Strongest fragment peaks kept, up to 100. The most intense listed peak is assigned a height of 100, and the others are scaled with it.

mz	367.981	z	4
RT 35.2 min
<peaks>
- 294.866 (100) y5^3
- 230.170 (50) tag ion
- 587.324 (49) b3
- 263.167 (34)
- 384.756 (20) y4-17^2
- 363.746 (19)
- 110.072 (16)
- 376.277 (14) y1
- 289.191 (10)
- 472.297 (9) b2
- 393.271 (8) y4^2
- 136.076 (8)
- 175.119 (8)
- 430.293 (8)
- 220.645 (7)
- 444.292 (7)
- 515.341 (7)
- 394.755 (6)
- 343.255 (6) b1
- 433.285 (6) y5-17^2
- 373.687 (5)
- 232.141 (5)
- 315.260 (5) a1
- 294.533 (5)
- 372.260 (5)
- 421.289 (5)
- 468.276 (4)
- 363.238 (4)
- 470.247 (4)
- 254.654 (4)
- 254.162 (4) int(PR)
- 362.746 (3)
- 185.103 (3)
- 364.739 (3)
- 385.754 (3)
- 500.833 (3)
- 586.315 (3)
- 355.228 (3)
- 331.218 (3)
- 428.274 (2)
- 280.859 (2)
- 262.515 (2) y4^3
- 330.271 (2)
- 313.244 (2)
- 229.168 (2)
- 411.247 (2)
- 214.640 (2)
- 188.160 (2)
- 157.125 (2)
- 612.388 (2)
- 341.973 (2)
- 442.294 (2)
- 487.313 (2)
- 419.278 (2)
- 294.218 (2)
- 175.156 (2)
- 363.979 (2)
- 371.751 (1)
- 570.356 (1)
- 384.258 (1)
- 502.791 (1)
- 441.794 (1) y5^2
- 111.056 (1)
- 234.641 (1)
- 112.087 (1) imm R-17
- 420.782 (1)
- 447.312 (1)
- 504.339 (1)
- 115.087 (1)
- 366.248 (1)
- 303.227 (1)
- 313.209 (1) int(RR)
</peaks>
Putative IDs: {"[TMT6plex]-IEDPPRRK[TMT6plex]": "90%"}
Modifications: a TMT 6/10/11-plex tag on the N-terminus and a TMT 6/10/11-plex tag on K8
Molecular formula: C59[13C]8H115N17[15N]2O17
Calculated mass: 1467.8927 Da
Protein's organism: Mus musculus
Precursor neutral mass: 1467.895 Da
Order taken from the database: P5-R7

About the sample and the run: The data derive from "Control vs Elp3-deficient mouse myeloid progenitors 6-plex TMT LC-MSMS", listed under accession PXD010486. Species sampled: Mus musculus. Experimental condition: material: bone marrow myeloid progenitor cells (Lineage- Sca1- Kit+); genotypes mixed: control (Elp3 floxed) and Elp3-deficient (Elp3 floxed vav-iCre), 3 each. The protein sample was treated with trypsin for digestion. The experiment used Q Exactive as its mass spectrometer.